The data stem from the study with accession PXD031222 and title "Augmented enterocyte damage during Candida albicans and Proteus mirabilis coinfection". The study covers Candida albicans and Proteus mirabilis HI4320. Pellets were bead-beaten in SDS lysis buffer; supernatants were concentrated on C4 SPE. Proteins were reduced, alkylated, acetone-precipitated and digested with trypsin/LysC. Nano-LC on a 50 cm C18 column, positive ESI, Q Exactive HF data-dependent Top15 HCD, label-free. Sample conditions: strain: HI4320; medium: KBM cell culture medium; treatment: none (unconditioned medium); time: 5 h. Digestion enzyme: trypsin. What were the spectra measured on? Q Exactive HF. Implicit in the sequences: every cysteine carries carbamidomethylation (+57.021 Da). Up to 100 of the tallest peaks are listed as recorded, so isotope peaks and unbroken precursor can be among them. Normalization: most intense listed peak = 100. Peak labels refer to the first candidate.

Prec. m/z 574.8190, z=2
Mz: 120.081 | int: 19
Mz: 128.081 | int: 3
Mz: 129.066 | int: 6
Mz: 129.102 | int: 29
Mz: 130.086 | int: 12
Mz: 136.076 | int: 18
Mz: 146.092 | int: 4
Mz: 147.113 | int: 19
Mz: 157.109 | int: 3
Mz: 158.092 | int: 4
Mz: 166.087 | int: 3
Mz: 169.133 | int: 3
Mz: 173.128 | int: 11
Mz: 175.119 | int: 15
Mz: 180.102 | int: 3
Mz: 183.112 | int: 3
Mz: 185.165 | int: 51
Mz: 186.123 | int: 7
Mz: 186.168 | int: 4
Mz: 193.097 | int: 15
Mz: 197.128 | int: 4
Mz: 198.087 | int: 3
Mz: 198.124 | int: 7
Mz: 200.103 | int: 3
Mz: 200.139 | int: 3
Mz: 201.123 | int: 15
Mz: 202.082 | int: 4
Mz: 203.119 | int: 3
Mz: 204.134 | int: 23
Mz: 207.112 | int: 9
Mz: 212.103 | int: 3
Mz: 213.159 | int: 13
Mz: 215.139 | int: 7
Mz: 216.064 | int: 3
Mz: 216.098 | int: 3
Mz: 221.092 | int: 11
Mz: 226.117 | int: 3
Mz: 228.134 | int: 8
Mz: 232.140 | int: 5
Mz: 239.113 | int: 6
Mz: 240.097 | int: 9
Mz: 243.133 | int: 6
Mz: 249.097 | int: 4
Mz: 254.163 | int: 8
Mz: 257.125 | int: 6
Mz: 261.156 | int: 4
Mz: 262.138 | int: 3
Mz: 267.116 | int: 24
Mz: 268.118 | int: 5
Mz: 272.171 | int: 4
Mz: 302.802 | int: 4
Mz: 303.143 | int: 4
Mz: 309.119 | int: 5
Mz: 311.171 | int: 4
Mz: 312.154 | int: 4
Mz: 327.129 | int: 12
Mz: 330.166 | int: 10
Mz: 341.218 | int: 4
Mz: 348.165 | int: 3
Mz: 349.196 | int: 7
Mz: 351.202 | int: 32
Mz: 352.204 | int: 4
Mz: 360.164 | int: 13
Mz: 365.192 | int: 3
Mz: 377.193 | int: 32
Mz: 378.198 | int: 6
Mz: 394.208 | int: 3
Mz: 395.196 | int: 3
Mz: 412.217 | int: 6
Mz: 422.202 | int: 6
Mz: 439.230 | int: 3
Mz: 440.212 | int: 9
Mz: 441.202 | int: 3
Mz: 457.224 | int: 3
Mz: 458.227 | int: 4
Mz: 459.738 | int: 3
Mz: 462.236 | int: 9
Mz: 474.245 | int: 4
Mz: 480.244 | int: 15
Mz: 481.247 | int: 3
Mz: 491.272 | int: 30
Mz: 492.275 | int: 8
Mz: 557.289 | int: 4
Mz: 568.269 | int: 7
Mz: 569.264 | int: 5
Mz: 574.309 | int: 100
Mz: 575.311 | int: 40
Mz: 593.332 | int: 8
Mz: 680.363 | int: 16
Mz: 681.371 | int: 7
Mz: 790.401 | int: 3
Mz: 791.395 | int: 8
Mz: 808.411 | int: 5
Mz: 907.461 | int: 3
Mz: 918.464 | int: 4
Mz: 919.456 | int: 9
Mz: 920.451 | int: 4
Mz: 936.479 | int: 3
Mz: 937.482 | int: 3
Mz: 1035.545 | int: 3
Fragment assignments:
  147.113 y1
  204.134 y2
  351.202 y3
  480.244 y4
  593.332 y5
  680.363 y6
  808.411 y7
  936.479 y8
  1035.545 y9
  213.159 b2
  341.218 b3
  129.102 y1-H2O
  130.086 y1-NH3
  186.123 y2-H2O
  462.236 y4-H2O
  790.401 y7-H2O
  791.395 y7-NH3
  918.464 y8-H2O
  919.456 y8-NH3
  459.738 y8-H2O++
  185.165 a2
  312.154 int(SLE-H2O)
  330.166 int(SLE)
  458.227 int(QSLE)
  120.081 immonium F
  186.168 a2 13C
  352.204 y3 13C
  481.247 y4 13C
  681.371 y6 13C
  937.482 y8 13C
Match: IVQQSLEFGK
Estimated confidence: 0.99
PTMs: none; Monoisotopic mass: 1147.6237 Da; Error: -0.2 ppm; Intensity explained: 36%; Cleavages seen: 9 of 9; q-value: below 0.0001; Source protein: Acetyltransferase (PMI3461, B4F2M8); Taxon: Proteus mirabilis; Observed mass: 1147.623 Da